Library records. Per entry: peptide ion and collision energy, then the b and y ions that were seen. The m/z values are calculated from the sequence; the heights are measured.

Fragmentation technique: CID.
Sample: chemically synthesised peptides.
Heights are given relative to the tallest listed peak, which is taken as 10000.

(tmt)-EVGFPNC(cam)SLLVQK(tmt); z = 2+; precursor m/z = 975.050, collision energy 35
359.213; 1400 = b1+
376.276; 1000 = y1+
458.281; 1600 = b2+
504.334; 2100 = y2+
515.303; 3301 = b3+
603.403; 2000 = y3+
644.368; 400 = y9++
662.371; 5298 = b4+
716.487; 1600 = y4+
717.902; 500 = y10++
759.424; 200 = b5+
829.571; 700 = y5+
873.467; 600 = b6+
916.603; 900 = y6+
1033.497; 400 = b7+
1076.634; 900 = y7+
1120.529; 600 = b8+
1190.677; 500 = y8+
1233.614; 1200 = b9+
1287.729; 10000 = y9+
1346.698; 1801 = b10+
1434.798; 800 = y10+
1445.766; 1899 = b11+
1491.819; 2200 = y11+
1573.825; 900 = b12+
1590.888; 1100 = y12+

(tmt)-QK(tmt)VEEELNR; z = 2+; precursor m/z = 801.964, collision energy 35
289.162; 400 = y2+
330.669; 700 = y5++
358.229; 1400 = b1+
402.246; 4099 = y3+
472.302; 1899 = b4++
531.289; 6602 = y4+
536.824; 2000 = b5++
601.345; 6499 = b6++
623.354; 1500 = y8++
657.887; 4399 = b7++
660.331; 7402 = y5+
714.909; 8101 = b8++
715.487; 10000 = b2+
789.374; 1200 = y6+
814.555; 2300 = b3+
888.442; 2700 = y7+
943.598; 8599 = b4+
1072.640; 7500 = b5+
1201.683; 6099 = b6+
1245.700; 2400 = y8+
1314.767; 1400 = b7+
1428.810; 5400 = b8+

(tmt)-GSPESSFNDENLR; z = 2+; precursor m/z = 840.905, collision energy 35
287.192; 700 = b1+
288.203; 200 = y2+
374.224; 2400 = b2+
402.246; 1400 = y3+
471.276; 200 = b3+
531.289; 8501 = y4+
541.249; 100 = y9++
600.319; 3799 = b4+
646.315; 500 = y5+
654.297; 100 = y11++
687.351; 1300 = b5+
760.358; 700 = y6+
774.383; 1500 = b6+
907.427; 1000 = y7+
921.452; 1300 = b7+
994.459; 1200 = y8+
1035.495; 1300 = b8+
1081.491; 3899 = y9+
1150.521; 10000 = b9+
1210.533; 300 = y10+
1279.564; 1801 = b10+
1307.586; 4700 = y11+
1393.607; 1000 = b11+
1394.618; 1300 = y12+
1506.691; 1200 = b12+

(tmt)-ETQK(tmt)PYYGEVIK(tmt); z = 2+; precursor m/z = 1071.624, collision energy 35
359.213; 400 = b1+
376.276; 2900 = y1+
460.260; 200 = b2+
489.360; 1700 = y2+
588.319; 1899 = b3+
684.882; 100 = b7++
713.393; 200 = b8++
717.471; 300 = y4+
774.492; 1700 = y5+
777.968; 3000 = y9++
827.448; 2100 = b10++
841.998; 900 = y10++
883.990; 1200 = b11++
892.522; 3999 = y11++
937.556; 1000 = y6+
945.577; 7100 = b4+
1042.630; 400 = b5+
1100.619; 300 = y7+
1197.672; 10000 = y8+
1205.693; 800 = b6+
1368.756; 1600 = b7+
1425.778; 500 = b8+
1554.820; 3501 = b9+
1653.889; 1899 = b10+
1682.988; 300 = y10+
1766.973; 3000 = b11+
1784.036; 900 = y11+

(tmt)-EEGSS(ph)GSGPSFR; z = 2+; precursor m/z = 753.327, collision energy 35
322.187; 500 = y2+
359.213; 1300 = b1+
409.219; 100 = y3+
437.676; 100 = y8++
481.192; 100 = y9++
488.255; 2800 = b2+
506.272; 2100 = y4+
509.703; 200 = y10++
545.277; 700 = b3+
563.294; 2800 = y5+
574.224; 400 = y11++
632.309; 1500 = b4+
650.326; 3999 = y6+
707.347; 10000 = y7+
799.307; 300 = b5+
856.329; 400 = b6+
874.345; 700 = y8+
943.361; 800 = b7+
961.378; 200 = y9+
1000.382; 700 = b8+
1018.399; 1400 = y10+
1147.442; 400 = y11+
1184.467; 100 = b10+
1331.535; 1100 = b11+

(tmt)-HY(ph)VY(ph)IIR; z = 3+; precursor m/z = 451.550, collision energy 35
175.119; 1899 = y1+
184.118; 400 = b1++
288.203; 1899 = y2+
305.633; 3799 = b2++
355.167; 3101 = b3++
367.229; 7798 = b1+
372.196; 2400 = y5++
401.287; 3201 = y3+
476.682; 9302 = b4++
493.711; 2100 = y6++
533.224; 2500 = b5++
589.766; 400 = b6++
610.259; 2400 = b2+
644.317; 10000 = y4+
709.327; 500 = b3+
743.385; 1899 = y5+
952.357; 400 = b4+
986.415; 300 = y6+
1065.441; 300 = b5+

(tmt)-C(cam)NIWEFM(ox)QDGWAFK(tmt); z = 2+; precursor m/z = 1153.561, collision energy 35
376.276; 1333 = y1+
504.244; 1333 = b2+
523.344; 1333 = y2+
594.381; 2000 = y3+
617.328; 2000 = b3+
803.407; 1333 = b4+
837.482; 10000 = y5+
932.450; 3333 = b5+
952.509; 1333 = y6+
1079.518; 2000 = b6+
1080.568; 1333 = y7+
1227.603; 667 = y8+
1374.671; 1333 = y9+
1469.639; 4666 = b9+
1503.714; 667 = y10+
1689.793; 1333 = y11+

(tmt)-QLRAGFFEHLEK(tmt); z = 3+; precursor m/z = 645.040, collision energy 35
314.211; 300 = b3++
349.729; 200 = b4++
358.229; 800 = b1+
376.276; 4800 = y1+
378.234; 2800 = y4++
442.756; 300 = y5++
451.774; 600 = b6++
471.313; 500 = b2+
505.318; 10000 = y2+
516.290; 400 = y6++
525.308; 1200 = b7++
589.830; 8701 = b8++
618.402; 8599 = y3+
627.414; 900 = b3+
653.853; 200 = y9++
658.359; 6602 = b9++
698.451; 200 = b4+
714.901; 3501 = b10++
731.904; 600 = y10++
755.473; 4700 = b5+
779.422; 5298 = b11++
788.446; 3899 = y11++
884.504; 600 = y5+
902.541; 700 = b6+
1031.572; 200 = y6+
1049.609; 500 = b7+
1178.652; 2100 = b8+
1235.662; 100 = y8+
1306.699; 200 = y9+
1315.711; 200 = b9+
1428.795; 100 = b10+

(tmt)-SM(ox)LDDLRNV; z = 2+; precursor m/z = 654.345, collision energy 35
317.202; 100 = b1+
464.238; 100 = b2+
496.247; 500 = y8++
501.314; 10000 = y4+
538.784; 800 = b7++
577.322; 200 = b3+
595.805; 1300 = b8++
616.341; 1600 = y5+
692.349; 1200 = b4+
807.376; 7100 = b5+
920.460; 200 = b6+

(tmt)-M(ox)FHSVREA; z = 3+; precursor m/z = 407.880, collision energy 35
219.098; 500 = y2+
331.170; 8003 = b3++
349.683; 1501 = y6++
375.199; 2001 = y3+
377.206; 2001 = b1+
474.267; 2500 = y4+
502.271; 5000 = b6++
524.274; 2001 = b2+
561.299; 10000 = y5+
566.792; 5503 = b7++